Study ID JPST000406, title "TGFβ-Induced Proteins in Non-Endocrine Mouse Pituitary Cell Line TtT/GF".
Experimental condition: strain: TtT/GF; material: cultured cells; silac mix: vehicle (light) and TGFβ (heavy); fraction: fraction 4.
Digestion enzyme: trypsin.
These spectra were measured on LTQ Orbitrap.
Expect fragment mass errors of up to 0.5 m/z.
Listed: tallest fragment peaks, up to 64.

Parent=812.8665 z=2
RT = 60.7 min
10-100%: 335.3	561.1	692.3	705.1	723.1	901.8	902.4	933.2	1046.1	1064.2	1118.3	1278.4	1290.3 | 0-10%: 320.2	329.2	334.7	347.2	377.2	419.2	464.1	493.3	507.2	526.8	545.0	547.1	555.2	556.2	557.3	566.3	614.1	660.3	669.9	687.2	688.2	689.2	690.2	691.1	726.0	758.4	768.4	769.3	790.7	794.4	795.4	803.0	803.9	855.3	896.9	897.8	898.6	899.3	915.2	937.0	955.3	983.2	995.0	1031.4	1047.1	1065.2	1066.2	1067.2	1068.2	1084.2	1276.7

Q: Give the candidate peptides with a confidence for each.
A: C[Carbamidomethyl]SVC[Carbamidomethyl]SEPIMPEPGR[Label:13C(6)] - near certain, 99%

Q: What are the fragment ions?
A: 335.3 [y3] | 347.2 [b3] | 464.1 [y4] | 561.1 [y5] | 689.2 [y12^2+] | 692.3 [y6] | 705.1 [b6-H2O] | 723.1 [b6] | 803.9 [p-H2O^2+] | 902.4 [y8] | 915.2 [b8-H2O] | 933.2 [b8] | 1031.4 [y9] | 1046.1 [b9-H2O] | 1047.1 [b9-H2O M+1] | 1064.2 [b9] | 1065.2 [b9 M+1] | 1118.3 [y10] | 1278.4 [y11] | 1290.3 [b11]

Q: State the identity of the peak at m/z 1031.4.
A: Ion y9 is the peak at m/z 1031.4: the last 9 residues (EPIMPEPGR), charge 1+.

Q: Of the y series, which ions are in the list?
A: y3, y4, y5, y6, y8, y9, y10, y11 and y12.

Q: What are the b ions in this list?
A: b3, b6, b8, b9 and b11.